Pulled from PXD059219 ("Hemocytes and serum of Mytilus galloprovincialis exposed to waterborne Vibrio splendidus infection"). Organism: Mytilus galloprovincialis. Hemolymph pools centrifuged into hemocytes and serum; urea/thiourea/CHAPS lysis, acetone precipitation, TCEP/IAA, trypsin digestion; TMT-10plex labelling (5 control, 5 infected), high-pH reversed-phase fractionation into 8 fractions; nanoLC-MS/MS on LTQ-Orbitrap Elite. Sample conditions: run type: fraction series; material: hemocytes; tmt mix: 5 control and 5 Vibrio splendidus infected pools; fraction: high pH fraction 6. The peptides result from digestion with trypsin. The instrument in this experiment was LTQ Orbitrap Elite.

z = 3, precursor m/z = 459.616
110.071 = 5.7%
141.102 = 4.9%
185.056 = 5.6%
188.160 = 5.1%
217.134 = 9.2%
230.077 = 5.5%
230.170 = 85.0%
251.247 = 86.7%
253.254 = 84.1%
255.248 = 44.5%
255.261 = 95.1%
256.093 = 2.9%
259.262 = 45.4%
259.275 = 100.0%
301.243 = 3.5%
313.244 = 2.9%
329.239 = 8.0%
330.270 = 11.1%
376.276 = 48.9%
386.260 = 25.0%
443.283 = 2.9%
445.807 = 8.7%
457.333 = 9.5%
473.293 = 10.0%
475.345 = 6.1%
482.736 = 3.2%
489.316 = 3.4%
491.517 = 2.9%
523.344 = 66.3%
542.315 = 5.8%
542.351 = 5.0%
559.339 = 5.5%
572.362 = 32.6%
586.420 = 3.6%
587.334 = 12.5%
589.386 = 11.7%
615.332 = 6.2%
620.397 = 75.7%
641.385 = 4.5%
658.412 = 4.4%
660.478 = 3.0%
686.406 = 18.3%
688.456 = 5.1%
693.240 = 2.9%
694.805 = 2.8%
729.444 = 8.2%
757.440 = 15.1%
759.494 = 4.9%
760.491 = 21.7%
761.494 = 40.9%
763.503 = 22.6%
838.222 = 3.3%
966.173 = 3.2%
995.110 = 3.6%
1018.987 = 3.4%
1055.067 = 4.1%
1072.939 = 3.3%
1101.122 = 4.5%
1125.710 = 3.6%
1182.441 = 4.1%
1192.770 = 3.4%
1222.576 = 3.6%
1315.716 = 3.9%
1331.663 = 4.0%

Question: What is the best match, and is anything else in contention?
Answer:
* VK[TMT6plex]DNAPFK[TMT6plex] (high)

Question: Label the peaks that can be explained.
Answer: y1 +K[TMT6plex] (376.276); y2 +F (523.344); y3 +P (620.397); b2 +VK[TMT6plex] (457.333); b3 +D (572.362); b4 +N (686.406); b5 +A (757.440); a4 (658.412); a5 (729.444); int(K[TMT6plex]DN) (587.334); intact tag (230.170)